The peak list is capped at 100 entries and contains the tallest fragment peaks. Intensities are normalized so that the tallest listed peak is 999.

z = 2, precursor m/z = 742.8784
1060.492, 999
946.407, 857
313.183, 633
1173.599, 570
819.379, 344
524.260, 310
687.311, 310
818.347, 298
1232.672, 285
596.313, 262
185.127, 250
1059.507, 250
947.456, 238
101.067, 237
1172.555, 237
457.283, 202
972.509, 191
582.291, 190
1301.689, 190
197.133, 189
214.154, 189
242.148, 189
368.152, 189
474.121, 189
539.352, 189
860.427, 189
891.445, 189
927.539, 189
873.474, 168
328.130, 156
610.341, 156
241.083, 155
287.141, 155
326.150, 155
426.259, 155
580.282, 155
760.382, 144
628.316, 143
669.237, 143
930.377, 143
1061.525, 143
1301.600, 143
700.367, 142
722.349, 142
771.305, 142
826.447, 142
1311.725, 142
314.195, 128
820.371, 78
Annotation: 185.13 b2, 313.18 b3, 539.35 b5, 687.31 y5, 818.35 y6, 946.41 y7, 1059.51 y8, 1172.56 y9
Match: ALQLLQMYYEGR - 99%
Chemical formula: C67H105N17O19S
Theoretical neutral mass: 1483.7493 Da
Mass error: -4.8 ppm
Share of listed intensity explained: 26%
Order not shown by the fragments: A1-L2, Y8-R12

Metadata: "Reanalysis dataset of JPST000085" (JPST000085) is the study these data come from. Biological source: Homo sapiens. Sample details: strain: 585A1 induced pluripotent stem cell line; material: cells. The enzyme used for digestion was trypsin. What were the spectra measured on? TripleTOF 5600.